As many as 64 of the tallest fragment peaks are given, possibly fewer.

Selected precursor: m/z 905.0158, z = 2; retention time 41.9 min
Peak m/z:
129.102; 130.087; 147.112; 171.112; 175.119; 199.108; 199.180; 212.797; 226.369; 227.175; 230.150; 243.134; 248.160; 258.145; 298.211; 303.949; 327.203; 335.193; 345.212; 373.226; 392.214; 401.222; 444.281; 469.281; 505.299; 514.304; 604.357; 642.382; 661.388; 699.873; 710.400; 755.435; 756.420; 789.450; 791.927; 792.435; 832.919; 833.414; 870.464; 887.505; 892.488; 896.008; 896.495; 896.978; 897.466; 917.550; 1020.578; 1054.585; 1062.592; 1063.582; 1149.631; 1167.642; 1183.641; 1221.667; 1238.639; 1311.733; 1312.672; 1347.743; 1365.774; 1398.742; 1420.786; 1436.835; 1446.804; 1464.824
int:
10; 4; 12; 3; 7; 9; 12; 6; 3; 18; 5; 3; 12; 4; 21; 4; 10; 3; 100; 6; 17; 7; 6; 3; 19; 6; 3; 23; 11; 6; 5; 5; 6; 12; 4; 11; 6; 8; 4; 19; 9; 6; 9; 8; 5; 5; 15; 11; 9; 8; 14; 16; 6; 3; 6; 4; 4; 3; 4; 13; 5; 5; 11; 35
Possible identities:
1. LLALSQEHKFPTVPTK, probability 99%
Theoretical neutral mass: 1808.0196 Da
Intensity explained: 68%
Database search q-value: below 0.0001
Protein: Myomesin-1 (Myom1, Q62234)
Location: 1214-1229
Taxon: Mus musculus
Fragment annotation:
y1	147.112
y2	248.160
y3	345.212
y4	444.281
y6	642.382
y7	789.450
y8	917.550
y9	1054.585
y10	1183.641
y12	1398.742
y12^2	699.873
y13^2	756.420
y14^2	791.927
b2	227.175
b3	298.211
b7	755.435
b8	892.488
b9	1020.578
b10	1167.642
b12	1365.774
b13	1464.824
y1-H2O	129.102
y1-NH3	130.087
y2-H2O	230.150
y3-H2O	327.203
b10-H2O	1149.631
b12-H2O	1347.743
b13-H2O	1446.804
a2	199.180
precursor-H2O^2	896.008
precursor-NH3^2	896.495
int. PT-CO	171.112
int. PT	199.108
int. KFP	373.226

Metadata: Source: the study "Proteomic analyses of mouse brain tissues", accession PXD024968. The material is from Mus musculus. The digest was prepared with trypsin. Note that the data were acquired on Q Exactive HF with HCD fragmentation.